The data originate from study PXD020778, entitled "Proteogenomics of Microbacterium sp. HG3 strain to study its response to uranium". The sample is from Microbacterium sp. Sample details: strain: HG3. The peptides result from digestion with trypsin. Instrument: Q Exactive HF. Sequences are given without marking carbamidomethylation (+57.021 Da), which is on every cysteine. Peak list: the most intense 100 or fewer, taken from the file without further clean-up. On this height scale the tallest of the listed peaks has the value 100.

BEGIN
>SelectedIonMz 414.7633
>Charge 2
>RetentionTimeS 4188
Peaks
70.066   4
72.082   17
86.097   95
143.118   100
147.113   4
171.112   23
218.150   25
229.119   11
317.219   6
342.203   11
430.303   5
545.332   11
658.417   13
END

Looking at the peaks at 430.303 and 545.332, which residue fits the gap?
The two peaks differ by 115.029; this matches aspartate (D), residue mass 115.027.

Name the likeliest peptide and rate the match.
* GLLDIVAK (0.99)

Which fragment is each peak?
147.113 -> y1 | 218.150 -> y2 | 317.219 -> y3 | 430.303 -> y4 | 545.332 -> y5 | 658.417 -> y6 | 171.112 -> b2 | 143.118 -> a2 | 229.119 -> LD internal | 342.203 -> LLD internal | 72.082 -> immonium V | 86.097 -> immonium L/I

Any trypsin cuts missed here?
No site was missed.

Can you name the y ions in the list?
y1, y2, y3, y4, y5 and y6.

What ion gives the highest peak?
The peak at m/z 143.118 comes from a2, that is, the first 2 residues (GL), charge 1+, minus CO.